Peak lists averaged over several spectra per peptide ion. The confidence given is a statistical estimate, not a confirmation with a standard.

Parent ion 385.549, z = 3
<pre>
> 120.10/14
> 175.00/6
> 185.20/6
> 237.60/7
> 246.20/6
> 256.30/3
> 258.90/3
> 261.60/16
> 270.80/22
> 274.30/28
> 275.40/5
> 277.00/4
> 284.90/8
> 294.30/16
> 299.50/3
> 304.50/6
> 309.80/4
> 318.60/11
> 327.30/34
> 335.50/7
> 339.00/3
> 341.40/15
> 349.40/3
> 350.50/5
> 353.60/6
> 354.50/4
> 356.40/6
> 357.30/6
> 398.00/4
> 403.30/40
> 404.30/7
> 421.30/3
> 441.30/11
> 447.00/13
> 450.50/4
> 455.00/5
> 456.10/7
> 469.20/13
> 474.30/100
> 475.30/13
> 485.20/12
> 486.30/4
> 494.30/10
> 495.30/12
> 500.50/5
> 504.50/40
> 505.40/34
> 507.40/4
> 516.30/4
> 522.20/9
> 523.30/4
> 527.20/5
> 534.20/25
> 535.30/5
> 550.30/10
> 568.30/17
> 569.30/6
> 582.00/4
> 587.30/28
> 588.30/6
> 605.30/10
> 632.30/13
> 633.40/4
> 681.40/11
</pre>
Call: FPHSVLAEVR [99%]
PTMs: none; Calculated mass: 1153.6244 Da; Cleavages seen: 6 of 9; Source protein: Tellurite resistance protein TehA (tehA, P25396); Protein positions: 66-75
Interpreted peaks:
<pre>
> 120.10/14 = immonium F
> 175.00/6 = ?
> 185.20/6 = ?
> 237.60/7 = ?
> 246.20/6 = ?
> 256.30/3 = ?
> 258.90/3 = ?
> 261.60/16 = ?
> 270.80/22 = ?
> 274.30/28 = y2
> 275.40/5 = ?
> 277.00/4 = ?
> 284.90/8 = ?
> 294.30/16 = y5++
> 299.50/3 = ?
> 304.50/6 = ?
> 309.80/4 = ?
> 318.60/11 = ?
> 327.30/34 = ?
> 335.50/7 = ?
> 339.00/3 = ?
> 341.40/15 = b6++
> 349.40/3 = ?
> 350.50/5 = ?
> 353.60/6 = ?
> 354.50/4 = ?
> 356.40/6 = ?
> 357.30/6 = ?
> 398.00/4 = ?
> 403.30/40 = y3
> 404.30/7 = y3 13C
> 421.30/3 = ?
> 441.30/11 = b8++
> 447.00/13 = ?
> 450.50/4 = ?
> 455.00/5 = ?
> 456.10/7 = ?
> 469.20/13 = b4
> 474.30/100 = y4
> 475.30/13 = y4 13C
> 485.20/12 = ?
> 486.30/4 = ?
> 494.30/10 = ?
> 495.30/12 = y9-H2O++
> 500.50/5 = ?
> 504.50/40 = y9++
> 505.40/34 = ?
> 507.40/4 = ?
> 516.30/4 = ?
> 522.20/9 = ?
> 523.30/4 = ?
> 527.20/5 = ?
> 534.20/25 = ?
> 535.30/5 = ?
> 550.30/10 = b5-H2O
> 568.30/17 = b5
> 569.30/6 = b5 13C
> 582.00/4 = ?
> 587.30/28 = y5
> 588.30/6 = y5 13C
> 605.30/10 = ?
> 632.30/13 = ?
> 633.40/4 = ?
> 681.40/11 = b6
</pre>

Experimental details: Organism: Escherichia coli. The method of fragmentation was CID. Fragment m/z values are accurate only to about 0.5.